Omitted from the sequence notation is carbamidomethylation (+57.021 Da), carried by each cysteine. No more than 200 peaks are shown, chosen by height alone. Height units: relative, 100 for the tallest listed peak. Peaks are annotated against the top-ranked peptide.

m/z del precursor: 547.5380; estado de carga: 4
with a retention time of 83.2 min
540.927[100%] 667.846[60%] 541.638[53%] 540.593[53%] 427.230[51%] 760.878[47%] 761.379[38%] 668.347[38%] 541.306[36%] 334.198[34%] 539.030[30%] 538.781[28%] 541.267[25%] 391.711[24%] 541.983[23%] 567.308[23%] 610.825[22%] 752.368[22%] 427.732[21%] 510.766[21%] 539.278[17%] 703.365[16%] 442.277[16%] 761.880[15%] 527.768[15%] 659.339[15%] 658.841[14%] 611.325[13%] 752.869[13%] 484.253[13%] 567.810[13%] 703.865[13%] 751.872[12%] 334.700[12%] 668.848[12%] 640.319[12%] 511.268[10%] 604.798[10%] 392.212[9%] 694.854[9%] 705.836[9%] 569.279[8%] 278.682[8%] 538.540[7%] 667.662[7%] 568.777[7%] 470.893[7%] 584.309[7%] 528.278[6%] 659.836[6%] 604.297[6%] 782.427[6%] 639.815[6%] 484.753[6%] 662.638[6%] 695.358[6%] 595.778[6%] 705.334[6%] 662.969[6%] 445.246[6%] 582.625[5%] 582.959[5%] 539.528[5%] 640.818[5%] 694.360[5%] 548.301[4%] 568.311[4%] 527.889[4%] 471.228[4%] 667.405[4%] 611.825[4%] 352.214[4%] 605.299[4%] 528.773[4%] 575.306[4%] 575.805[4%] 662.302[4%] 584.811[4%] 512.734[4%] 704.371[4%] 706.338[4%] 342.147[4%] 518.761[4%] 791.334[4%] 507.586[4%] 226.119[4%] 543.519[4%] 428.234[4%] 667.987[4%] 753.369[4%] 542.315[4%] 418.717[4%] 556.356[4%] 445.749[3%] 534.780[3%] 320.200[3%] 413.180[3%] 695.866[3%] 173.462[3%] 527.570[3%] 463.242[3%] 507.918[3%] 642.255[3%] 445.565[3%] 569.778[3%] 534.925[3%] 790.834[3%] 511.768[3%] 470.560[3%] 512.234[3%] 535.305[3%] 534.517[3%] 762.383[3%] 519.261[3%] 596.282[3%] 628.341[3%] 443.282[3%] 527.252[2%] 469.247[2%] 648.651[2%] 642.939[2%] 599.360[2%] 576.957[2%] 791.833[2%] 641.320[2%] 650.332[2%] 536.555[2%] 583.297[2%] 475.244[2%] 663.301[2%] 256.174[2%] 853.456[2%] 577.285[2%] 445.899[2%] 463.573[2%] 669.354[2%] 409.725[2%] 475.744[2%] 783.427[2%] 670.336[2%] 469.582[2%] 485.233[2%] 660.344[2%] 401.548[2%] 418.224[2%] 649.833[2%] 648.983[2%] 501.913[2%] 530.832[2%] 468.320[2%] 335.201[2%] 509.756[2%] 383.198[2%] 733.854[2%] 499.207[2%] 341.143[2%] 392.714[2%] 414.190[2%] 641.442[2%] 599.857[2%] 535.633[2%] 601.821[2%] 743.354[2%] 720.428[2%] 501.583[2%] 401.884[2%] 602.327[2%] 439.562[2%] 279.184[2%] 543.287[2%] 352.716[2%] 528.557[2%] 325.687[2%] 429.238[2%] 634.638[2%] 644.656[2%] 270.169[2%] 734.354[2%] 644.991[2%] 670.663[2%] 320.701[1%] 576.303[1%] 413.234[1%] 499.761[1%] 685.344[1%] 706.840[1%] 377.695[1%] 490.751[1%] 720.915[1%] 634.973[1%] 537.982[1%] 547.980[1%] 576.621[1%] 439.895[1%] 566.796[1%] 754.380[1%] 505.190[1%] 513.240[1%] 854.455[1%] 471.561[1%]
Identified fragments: y6++ (352.214); y7++ (409.725); y8++ (445.246); y9++ (510.766); y10++ (567.308); y11++ (610.825); y12++ (667.846); y12+++ (445.565); y13++ (703.365); y13+++ (469.247); y14++ (760.878); y14+++ (507.586); y16+++ (582.625); y18+++ (644.656); b2+ (256.174); b4+ (442.277); b5++ (270.169); b6++ (334.198); b7++ (391.711); b8+ (853.456); b8++ (427.230); b9++ (484.253); b10++ (527.768); b11++ (584.309); b12++ (649.833); b13++ (685.344); y11-H2O++ (601.821); y12-H2O++ (658.841); y12-NH3++ (659.339); y13-H2O++ (694.360); y13-NH3++ (694.854); y14-H2O++ (751.872); y14-NH3++ (752.368); b6-NH3++ (325.687); b7-NH3++ (383.198); b8-H2O++ (418.224); b8-NH3++ (418.717); b9-H2O++ (475.244); b10-H2O++ (518.761); b11-H2O++ (575.306); b14-H2O++ (733.854); p-NH3++++ (543.287); internal-PQ (226.119); internal-PQD (341.143); b6++ isotope (334.700); b6++ 2nd isotope (335.201); y6++ isotope (352.716); b7++ isotope (392.212); b7++ 2nd isotope (392.714); b8++ isotope (427.732); b8++ 2nd isotope (428.234); b4+ isotope (443.282); y8++ isotope (445.749); y12+++ isotope (445.899); y13+++ isotope (469.582); b9-H2O++ isotope (475.744); b9++ isotope (484.753); y14+++ isotope (507.918); y9++ isotope (511.268); y9++ 2nd isotope (511.768); b10-H2O++ isotope (519.261); y10++ isotope (567.810); y10++ 2nd isotope (568.311); b11-H2O++ isotope (575.805); b11-H2O++ 2nd isotope (576.303); y16+++ isotope (582.959); y16+++ 2nd isotope (583.297); b11++ isotope (584.811); y11-H2O++ isotope (602.327); y11++ isotope (611.325); y11++ 2nd isotope (611.825); y18+++ isotope (644.991); b12++ isotope (650.332); y12-NH3++ isotope (659.836); y12-NH3++ 2nd isotope (660.344); y12++ isotope (668.347); y12++ 2nd isotope (668.848); y12++ 3rd isotope (669.354); y13-NH3++ isotope (695.358); y13-NH3++ 2nd isotope (695.866); y13++ isotope (703.865); y13++ 2nd isotope (704.371); b14-H2O++ isotope (734.354); y14-NH3++ isotope (752.869); y14-NH3++ 2nd isotope (753.369); y14++ isotope (761.379); y14++ 2nd isotope (761.880); y14++ 3rd isotope (762.383); b8+ isotope (854.455)
Possible identities:
#1 VRVSPQDANSLMAN(+0.98)GTLTRR, confident, 98%
Elemental formula: C89H155N31O31S
Precursor mass error: +0.1 ppm
Backbone bonds with an ion: 12 of 19
Neutral mass: 2186.123 Da

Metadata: The specimen is from Mus musculus. The sample: run type: fraction series; strain: C57BL/6; material: hippocampus; extract: synaptosome fraction; treatment: DSSO cross-linking; fraction: SCX fraction 19. Proteolysis: trypsin. Fragment spectra were generated by CID and measured on LTQ Orbitrap Elite.